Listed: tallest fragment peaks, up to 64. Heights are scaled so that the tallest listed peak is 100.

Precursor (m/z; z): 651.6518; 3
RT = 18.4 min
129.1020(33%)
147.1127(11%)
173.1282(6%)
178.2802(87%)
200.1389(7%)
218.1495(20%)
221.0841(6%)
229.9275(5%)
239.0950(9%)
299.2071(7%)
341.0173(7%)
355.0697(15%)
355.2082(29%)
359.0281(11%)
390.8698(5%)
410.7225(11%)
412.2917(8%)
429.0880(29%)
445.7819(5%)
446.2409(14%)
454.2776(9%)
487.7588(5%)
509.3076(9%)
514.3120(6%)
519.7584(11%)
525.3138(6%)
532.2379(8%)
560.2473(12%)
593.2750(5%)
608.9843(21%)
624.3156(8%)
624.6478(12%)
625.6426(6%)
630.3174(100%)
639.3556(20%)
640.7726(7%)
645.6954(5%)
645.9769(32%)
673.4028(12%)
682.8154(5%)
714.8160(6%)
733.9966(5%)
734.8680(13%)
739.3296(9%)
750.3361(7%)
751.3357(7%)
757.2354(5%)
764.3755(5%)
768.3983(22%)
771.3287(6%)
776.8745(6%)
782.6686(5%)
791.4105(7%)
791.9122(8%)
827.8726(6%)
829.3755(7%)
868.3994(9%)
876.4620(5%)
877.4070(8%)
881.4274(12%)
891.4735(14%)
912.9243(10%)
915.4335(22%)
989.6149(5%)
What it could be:
#1 KAVLNFMSM[Oxidation]M[Oxidation]ENAVHAK [leaning, 75%]
#2 KAVLNFM[Oxidation]SMM[Oxidation]ENAVHAK [doubtful, 20%]
Protein's organism: Bacillus subtilis
Fragment ions (top candidate): 129.1020 [y1-H2O], 147.1127 [y1], 200.1389 [b2], 218.1495 [y2], 299.2071 [b3], 355.2082 [y3], 412.2917 [b4], 446.2409 [b8 2+], 454.2776 [y4], 509.3076 [b5-NH3], 519.7584 [b9 2+], 525.3138 [y5], 593.2750 [b10 2+], 630.3174 [precursor-CH4SO 3+], 639.3556 [y6], 640.7726 [y11 2+], 645.9769 [precursor-NH3 3+], 673.4028 [b6], 714.8160 [b12 2+], 739.3296 [y13-CH4SO 2+], 750.3361 [b13 2+], 768.3983 [y7], 771.3287 [y13 2+], 827.8726 [y14 2+], 868.3994 [b15 2+], 877.4070 [y15 2+], 891.4735 [b8], 912.9243 [y16 2+], 915.4335 [y8]

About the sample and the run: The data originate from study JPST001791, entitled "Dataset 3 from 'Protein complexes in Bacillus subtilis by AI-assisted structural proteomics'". The sample was taken from Bacillus subtilis subsp. subtilis str. 168. Experimental condition: strain: 168; material: cells, soluble proteome; treatment: in-cell crosslinking with DSSO; extract: crosslinked peptides enriched by cation exchange and size exclusion chromatography. Enzyme: trypsin. Run on Orbitrap Fusion Lumos.